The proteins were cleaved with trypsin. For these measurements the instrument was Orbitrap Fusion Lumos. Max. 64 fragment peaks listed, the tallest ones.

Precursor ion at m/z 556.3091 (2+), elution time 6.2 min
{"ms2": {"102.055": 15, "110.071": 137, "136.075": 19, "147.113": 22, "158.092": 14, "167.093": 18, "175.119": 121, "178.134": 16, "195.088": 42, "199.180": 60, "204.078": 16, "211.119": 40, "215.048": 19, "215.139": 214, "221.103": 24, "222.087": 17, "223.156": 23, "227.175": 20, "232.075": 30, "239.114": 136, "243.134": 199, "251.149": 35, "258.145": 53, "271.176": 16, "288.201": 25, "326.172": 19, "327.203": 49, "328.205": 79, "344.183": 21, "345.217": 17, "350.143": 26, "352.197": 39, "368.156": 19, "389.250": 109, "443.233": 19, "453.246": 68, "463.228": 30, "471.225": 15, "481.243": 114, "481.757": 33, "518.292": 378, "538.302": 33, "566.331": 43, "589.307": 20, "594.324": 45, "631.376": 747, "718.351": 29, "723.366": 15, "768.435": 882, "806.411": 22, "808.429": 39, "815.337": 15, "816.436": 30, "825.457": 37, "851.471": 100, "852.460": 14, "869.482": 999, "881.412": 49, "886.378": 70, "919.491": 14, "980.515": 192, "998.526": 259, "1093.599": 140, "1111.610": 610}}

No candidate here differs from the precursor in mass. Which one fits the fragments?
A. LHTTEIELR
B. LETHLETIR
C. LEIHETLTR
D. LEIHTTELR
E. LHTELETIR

B, i.e. LETHLETIR. How many b and y ions match? 6 for A, 13 for B, 6 for C, 7 for D and 11 for E.

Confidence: confident
Annotated peaks: 175.119 -> y(1), 288.201 -> y(2), 389.250 -> y(3), 518.292 -> y(4), 631.376 -> y(5), 768.435 -> y(6), 869.482 -> y(7), 998.526 -> y(8), 243.134 -> b(2), 344.183 -> b(3), 481.243 -> b(4), 594.324 -> b(5), 723.366 -> b(6), 158.092 -> y(1)-NH3, 271.176 -> y(2)-NH3, 851.471 -> y(7)-H2O, 852.460 -> y(7)-NH3, 980.515 -> y(8)-H2O, 326.172 -> b(3)-H2O, 463.228 -> b(4)-H2O, 919.491 -> b(8)-H2O, 215.139 -> a(2), 453.246 -> a(4), 566.331 -> a(5), 1111.610 -> p, 211.119 -> internal TH-CO, 221.103 -> internal TH-H2O, 223.156 -> internal HL-CO, 239.114 -> internal TH, 251.149 -> internal HL, 350.143 -> internal ETH-H2O, 352.197 -> internal THL, 368.156 -> internal ETH, 102.055 -> E immonium, 110.071 -> H immonium